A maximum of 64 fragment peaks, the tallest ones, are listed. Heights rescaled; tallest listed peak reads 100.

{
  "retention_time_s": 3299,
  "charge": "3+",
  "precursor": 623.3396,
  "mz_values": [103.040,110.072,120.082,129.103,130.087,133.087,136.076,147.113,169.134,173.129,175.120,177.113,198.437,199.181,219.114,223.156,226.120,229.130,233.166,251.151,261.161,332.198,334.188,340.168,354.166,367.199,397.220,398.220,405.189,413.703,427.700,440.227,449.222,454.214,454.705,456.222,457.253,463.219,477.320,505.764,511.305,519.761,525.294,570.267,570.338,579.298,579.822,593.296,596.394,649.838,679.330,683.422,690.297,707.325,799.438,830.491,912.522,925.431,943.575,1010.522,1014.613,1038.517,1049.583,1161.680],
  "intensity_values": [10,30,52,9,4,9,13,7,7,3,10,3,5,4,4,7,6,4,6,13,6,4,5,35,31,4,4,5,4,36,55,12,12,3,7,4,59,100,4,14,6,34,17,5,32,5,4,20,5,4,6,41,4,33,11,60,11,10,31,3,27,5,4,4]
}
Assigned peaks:
- 110.072: imm(H)
- 120.082: imm(F)
- 175.120: y1+
- 219.114: internal FA
- 226.120: internal PQ
- 229.130: y4++
- 233.166: internal IF-CO
- 261.161: internal IF
- 332.198: internal FAI
- 354.166: b6++
- 427.700: b7++
- 440.227: y4-NH3+
- 454.214: b8-H2O++
- 454.705: b8-NH3++
- 456.222: b4+
- 457.253: y4+
- 463.219: b8++
- 519.761: b9++
- 570.267: b5+
- 570.338: y5+
- 593.296: b10++
- 649.838: b11++
- 679.330: a6+
- 683.422: y6+
- 690.297: b6-NH3+
- 707.325: b6+
- 830.491: y7+
- 925.431: b8+
- 943.575: y8+
- 1010.522: a9+
- 1014.613: y9+
- 1038.517: b9+
- 1161.680: y10+
Best candidate: PSRDNHFAIFIIPQGR [0.99]
Elemental formula: C85H130N26O22; Monoisotopic mass: 1866.9853 Da; Mass error: +6.2 ppm; Intensity explained: 72%

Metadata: Biological source: Homo sapiens. Sample conditions: strain: HEK293; material: cells; fraction: 13. Proteins were cut into peptides with trypsin. Tandem mass spectra were obtained by HCD.